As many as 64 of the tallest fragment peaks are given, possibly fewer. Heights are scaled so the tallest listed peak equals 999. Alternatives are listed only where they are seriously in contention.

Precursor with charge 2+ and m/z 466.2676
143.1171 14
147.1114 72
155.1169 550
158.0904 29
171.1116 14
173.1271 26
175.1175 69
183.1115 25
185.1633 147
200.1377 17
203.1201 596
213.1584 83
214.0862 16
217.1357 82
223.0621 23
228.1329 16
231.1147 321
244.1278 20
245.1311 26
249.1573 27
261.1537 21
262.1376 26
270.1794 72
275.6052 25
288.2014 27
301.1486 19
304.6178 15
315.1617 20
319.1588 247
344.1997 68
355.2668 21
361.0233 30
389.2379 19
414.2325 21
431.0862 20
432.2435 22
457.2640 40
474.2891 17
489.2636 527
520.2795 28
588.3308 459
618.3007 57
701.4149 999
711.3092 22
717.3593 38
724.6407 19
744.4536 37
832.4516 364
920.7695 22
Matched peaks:
- 147.1114: y1+ +K
- 262.1376: y2+ +D
- 319.1588: y3+ +G
- 432.2435: y4+ +I
- 489.2636: y5+ +G
- 588.3308: y6+ +V
- 701.4149: y7+ +L
- 832.4516: y8+ +M
- 231.1147: b2+ +VM
- 344.1997: b3+ +L
- 244.1278: y2-H2O+
- 301.1486: y3-H2O+
- 414.2325: y4-H2O+
- 203.1201: a2+
- 457.2640: precursor-H2O++
- 143.1171: internal GI-CO
- 171.1116: internal GI
- 185.1633: internal LV-CO
- 213.1584: internal LV
- 217.1357: internal ML-CO
- 228.1329: internal GIG
- 245.1311: internal ML
- 270.1794: internal LVG
Proposed sequence: VMLVGIGDK (confidence 99%)
PTMs: none; Molecular formula: C41H74N10O12S; Calculated mass: 930.5208 Da; Bonds covered: 8 of 8; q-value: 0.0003; Organism: Homo sapiens; Precursor neutral mass: 930.521 Da; Peptide ends: one end was not made by the enzyme; Residues whose order the peaks leave open: none

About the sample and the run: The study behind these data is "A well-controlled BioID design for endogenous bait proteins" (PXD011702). The biological source of the sample is Homo sapiens. Conditions of this sample: strain: HCT116; material: cells; treatment: doxorubicin and biotin; dose: doxorubicin 1 µM; biotin 50 µM; time: 24 h; medium: McCoy's 5A with dialyzed FBS; extract: streptavidin enrichment of biotinylated proteins. Proteins were proteolysed with trypsin. Spectra from Q Exactive. Charge deconvolution was applied to those fragments whose charge was readable.